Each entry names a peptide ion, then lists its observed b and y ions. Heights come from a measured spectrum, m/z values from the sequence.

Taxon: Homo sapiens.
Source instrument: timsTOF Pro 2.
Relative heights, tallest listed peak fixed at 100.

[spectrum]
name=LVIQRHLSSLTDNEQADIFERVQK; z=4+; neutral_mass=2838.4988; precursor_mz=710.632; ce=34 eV
m/z,RA,ion
374.240,40,y3
430.777,67,b7++
474.293,62,b8++
517.809,100,b9++
553.304,39,y9++
610.404,39,b5
617.333,39,y10++
624.875,26,b11++
659.383,78,y5
682.388,33,b12++
738.876,51,y12++
739.410,89,b13++
796.389,22,y13++
803.931,22,b14++
806.452,30,y6
846.913,45,y14++
867.960,38,b15++
903.455,48,y15++
903.479,44,b16++
946.971,40,y16++
947.578,22,b8
960.992,35,b17++
990.487,42,y17++
1034.563,49,y8
1147.695,21,b10
1363.769,38,b12

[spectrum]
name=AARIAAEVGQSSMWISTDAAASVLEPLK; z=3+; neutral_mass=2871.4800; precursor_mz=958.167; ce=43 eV
m/z,RA,ion
357.250,100,y3
486.292,64,y4
554.341,70,b6
557.311,64,y11++
599.376,44,y5
636.822,79,b13++
683.383,69,b7
698.445,51,y6
707.893,38,y14++
729.862,83,b14++
782.452,63,b8
785.477,29,y7
786.404,77,b15++
829.920,77,b16++
839.473,60,b9
856.514,41,y8
927.551,80,y9
953.485,56,y18++
967.532,41,b10
973.475,70,b19++
998.588,25,y10
1008.994,33,b20++
1017.514,96,y19++
1054.564,44,b11
1113.615,57,y11
1137.563,41,b23++
1141.596,59,b12
1194.105,46,b24++
1195.599,73,y23++
1214.663,34,y12
1272.636,43,b13
1287.660,50,y25++
1301.695,48,y13
1458.716,70,b14
1571.800,54,b15

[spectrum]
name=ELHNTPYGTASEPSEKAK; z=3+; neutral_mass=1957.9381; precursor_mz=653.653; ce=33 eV
m/z,RA,ion
330.190,22,y6++
380.193,54,b3
438.227,25,y8++
473.746,70,y9++
494.236,63,b4
507.238,70,b9++
542.757,92,b10++
562.320,47,y5
586.273,66,b11++
595.283,54,b5
650.794,55,b12++
659.372,100,y6
692.336,44,b6
788.415,30,y7
790.384,80,y15++
855.400,60,b7
871.405,74,b16++
875.447,71,y8
912.421,6,b8
946.484,29,y9
1013.469,48,b9
1047.532,24,y10
1084.506,31,b10
1104.553,33,y11
1171.538,44,b11

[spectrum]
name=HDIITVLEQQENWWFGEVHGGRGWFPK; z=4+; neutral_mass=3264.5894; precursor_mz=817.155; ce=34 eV
m/z,RA,ion
253.093,36,b2
340.192,10,b6++
366.177,22,b3
396.734,100,b7++
461.256,27,b8++
479.261,18,b4
525.285,26,b9++
580.309,30,b5
589.314,35,b10++
653.836,50,b11++
663.839,50,y12++
679.377,32,b6
737.373,41,y13++
792.461,34,b7
803.897,60,b13++
830.413,34,y14++
904.479,20,y8
921.504,34,b8
923.452,27,y15++
980.474,23,y16++
1041.538,18,y9
1044.995,23,y17++
1049.563,26,b9
1109.024,43,y18++
1173.054,35,y19++
1177.621,17,b10
1237.575,23,y20++
1238.588,21,b21++
1294.117,12,y21++
1306.664,21,b11
1420.707,20,b12

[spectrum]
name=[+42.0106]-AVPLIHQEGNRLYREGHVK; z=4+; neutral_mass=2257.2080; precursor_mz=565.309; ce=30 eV
m/z,RA,ion
664.863,100,y11++
685.881,29,b12++
729.384,65,y12++
793.413,88,y13++
861.943,30,y14++
909.984,53,b15++

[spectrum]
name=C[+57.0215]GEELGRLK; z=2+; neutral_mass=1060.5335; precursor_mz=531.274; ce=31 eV
m/z,RA,ion
347.102,39,b3
473.319,26,y4
586.404,49,y5
646.250,41,b6
715.446,100,y6
802.351,45,b7
844.489,28,y7
901.510,31,y8
915.435,29,b8

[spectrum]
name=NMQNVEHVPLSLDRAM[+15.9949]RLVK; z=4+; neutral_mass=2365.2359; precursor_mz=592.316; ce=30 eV
m/z,RA,ion
246.091,13,b2
374.149,60,b3
427.185,79,b7++
445.274,72,y7++
488.192,61,b4
587.261,51,b5
602.845,42,y10++
659.387,67,y11++
707.914,74,y12++
757.448,27,y13++
825.977,100,y14++
853.362,23,b7
890.499,50,y15++
940.033,36,y16++
952.431,29,b8

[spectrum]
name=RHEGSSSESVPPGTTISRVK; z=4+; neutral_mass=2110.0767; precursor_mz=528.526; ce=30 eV
m/z,RA,ion
294.167,47,b2
423.210,75,b3
435.689,77,b8++
479.205,76,b9++
479.788,15,y9++
489.314,56,y4
528.314,100,y10++
567.263,71,b5
602.398,42,y5
654.295,69,b6
703.446,92,y6
741.327,66,b7
804.494,64,y7
861.515,48,y8
870.370,51,b8
957.402,70,b9
958.568,78,y9
1055.621,39,y10
1056.470,43,b10

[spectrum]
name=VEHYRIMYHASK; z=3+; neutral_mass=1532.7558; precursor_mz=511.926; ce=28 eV
m/z,RA,ion
234.145,43,y2
305.182,55,y3
399.716,48,b6++
425.218,33,y7++
442.241,38,y4
465.237,63,b7++
503.269,59,y8++
546.768,48,b8++
584.800,100,y9++
605.304,34,y5
615.298,4,b9++
650.816,44,b10++
653.330,69,y10++
685.342,29,b5
694.332,42,b11++
717.851,91,y11++
736.345,22,y6
849.429,46,y7
929.466,40,b7
1092.530,54,b8
1229.588,21,b9

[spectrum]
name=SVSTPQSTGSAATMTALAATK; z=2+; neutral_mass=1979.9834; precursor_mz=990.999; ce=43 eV
m/z,RA,ion
375.187,100,b4
390.235,54,y4
503.319,61,y5
600.299,49,b6
675.404,23,y7
687.331,57,b7
806.444,49,y8
845.400,37,b9
907.492,55,y9
932.432,16,b10
978.529,37,y10
1003.469,74,b11
1049.566,29,y11
1074.506,33,b12
1136.598,25,y12
1175.554,13,b13
1193.620,39,y13
1606.811,26,y17

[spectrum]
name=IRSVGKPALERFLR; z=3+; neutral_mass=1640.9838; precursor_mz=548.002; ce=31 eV
m/z,RA,ion
270.192,27,b2
288.203,20,y2
296.190,49,y4++
357.224,27,b3
417.253,40,y6++
435.271,28,y3
456.293,32,b4
461.795,40,b9++
501.298,46,y8++
513.314,34,b5
526.317,34,b10++
591.373,28,y4
593.856,37,y10++
641.409,24,b6
643.391,37,y11++
677.901,29,b12++
686.907,72,y12++
720.415,17,y5
734.443,100,b13++
809.499,25,b8
833.499,21,y6
904.536,30,y7
922.583,25,b9
1001.589,12,y8
1051.626,26,b10
1186.705,13,y10